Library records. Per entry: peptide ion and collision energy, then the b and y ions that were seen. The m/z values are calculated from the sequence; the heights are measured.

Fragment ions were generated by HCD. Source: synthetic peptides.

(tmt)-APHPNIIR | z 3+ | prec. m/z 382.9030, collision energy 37
175.12,460 = y1
268.16,20 = b3^2
288.20,130 = y2
301.21,1000 = b1
306.70,30 = y5^2
373.71,50 = b5^2
375.22,20 = y6^2
398.26,260 = b2
401.29,140 = y3
430.25,30 = b6^2
515.33,490 = y4
535.32,180 = b3
612.38,370 = y5

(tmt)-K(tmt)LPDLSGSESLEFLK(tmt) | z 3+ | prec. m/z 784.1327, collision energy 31
376.28,600 = y1
456.80,1000 = b4^2
489.36,400 = y2
628.88,200 = b8^2
636.43,400 = y3
693.41,400 = b9^2
736.92,600 = b10^2
765.47,800 = y4
793.46,400 = b11^2
857.98,800 = b12^2
931.52,400 = b13^2
965.59,200 = y6

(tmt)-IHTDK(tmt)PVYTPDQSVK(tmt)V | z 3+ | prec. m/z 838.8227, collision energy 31
343.25,350 = b1
475.34,200 = y2
480.31,110 = b2
501.30,120 = y7^2
527.33,350 = b5^2
574.41,110 = y3
575.85,110 = b6^2
625.39,640 = b7^2
661.44,120 = y4
696.39,600 = b4
706.92,570 = b8^2
757.44,720 = b9^2
789.50,430 = y5
863.48,500 = b11^2
910.04,1000 = y12^2
927.51,130 = b12^2
967.55,100 = y13^2
1001.58,780 = y7
1018.08,150 = y14^2
1086.61,400 = y15^2
1102.63,230 = y8
1265.69,180 = y9
1513.88,80 = b9

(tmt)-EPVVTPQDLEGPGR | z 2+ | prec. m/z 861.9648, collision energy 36
175.12,50 = y1
329.19,50 = y3
359.21,1000 = b1
386.21,450 = y4
456.27,90 = b2
484.74,20 = y9^2
515.26,20 = y5
555.33,190 = b3
628.34,520 = y6
654.40,240 = b4
682.86,20 = y13^2
743.37,30 = y7
755.45,240 = b5
871.43,20 = y8
968.48,330 = y9
980.56,20 = b7
1069.53,190 = y10
1095.59,130 = b8
1168.60,140 = y11
1208.67,20 = b9
1267.66,50 = y12
1337.71,50 = b10
1364.72,760 = y13
1394.74,30 = b11
1548.81,20 = b13

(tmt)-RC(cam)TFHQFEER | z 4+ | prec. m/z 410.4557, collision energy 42
175.12,1000 = y1
193.64,140 = b1^2
273.65,150 = b2^2
304.16,920 = y2
324.18,490 = b3^2
353.85,20 = b6^3
386.27,120 = b1
397.71,350 = b4^2
433.20,540 = y3
466.24,220 = b5^2
530.27,90 = b6^2
546.30,20 = b2
580.27,360 = y4
647.35,130 = b3
668.33,10 = b8^2
708.33,80 = y5
794.42,150 = b4

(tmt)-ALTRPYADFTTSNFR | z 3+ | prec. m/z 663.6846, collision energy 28
175.12,110 = y1
301.21,30 = b1
336.22,270 = b4^2
363.18,20 = y6^2
414.29,30 = b2
501.80,20 = b7^2
515.34,30 = b3
559.31,1000 = b8^2
624.31,70 = y5
632.85,40 = b9^2
659.81,50 = y11^2
671.44,30 = b4
683.37,80 = b10^2
725.36,80 = y6
733.90,70 = b11^2
777.41,60 = b12^2
834.43,160 = b13^2
844.92,30 = y14^2
872.43,400 = y7
907.97,70 = b14^2
987.45,60 = y8
1058.49,40 = y9
1318.61,70 = y11